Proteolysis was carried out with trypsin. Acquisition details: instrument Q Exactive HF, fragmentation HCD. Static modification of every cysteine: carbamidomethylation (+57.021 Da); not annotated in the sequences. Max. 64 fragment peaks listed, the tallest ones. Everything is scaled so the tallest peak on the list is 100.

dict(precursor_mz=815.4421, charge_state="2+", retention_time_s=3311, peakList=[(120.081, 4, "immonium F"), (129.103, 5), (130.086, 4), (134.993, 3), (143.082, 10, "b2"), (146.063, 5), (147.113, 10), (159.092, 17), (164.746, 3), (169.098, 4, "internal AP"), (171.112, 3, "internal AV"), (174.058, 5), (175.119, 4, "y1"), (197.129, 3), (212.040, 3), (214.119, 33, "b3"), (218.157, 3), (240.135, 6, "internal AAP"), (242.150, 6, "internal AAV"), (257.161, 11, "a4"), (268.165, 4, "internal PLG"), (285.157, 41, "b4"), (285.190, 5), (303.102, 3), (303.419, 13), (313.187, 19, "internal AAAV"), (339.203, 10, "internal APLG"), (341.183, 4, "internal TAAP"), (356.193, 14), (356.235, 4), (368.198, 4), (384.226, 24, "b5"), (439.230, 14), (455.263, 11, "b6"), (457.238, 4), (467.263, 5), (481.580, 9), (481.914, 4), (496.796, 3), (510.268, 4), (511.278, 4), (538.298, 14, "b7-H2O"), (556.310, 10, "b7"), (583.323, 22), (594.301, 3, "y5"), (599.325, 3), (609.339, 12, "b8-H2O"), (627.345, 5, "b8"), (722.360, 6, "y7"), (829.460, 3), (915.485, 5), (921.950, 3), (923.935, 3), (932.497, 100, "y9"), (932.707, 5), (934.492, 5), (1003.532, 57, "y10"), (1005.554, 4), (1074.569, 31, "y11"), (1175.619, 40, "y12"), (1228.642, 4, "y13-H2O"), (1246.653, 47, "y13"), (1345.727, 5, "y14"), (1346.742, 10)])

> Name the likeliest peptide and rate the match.
AAAAVATAAPLGASGFQR
P(correct): 0.99

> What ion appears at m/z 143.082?
m/z 143.082 represents b2, namely the first 2 residues (AA), charge 1+.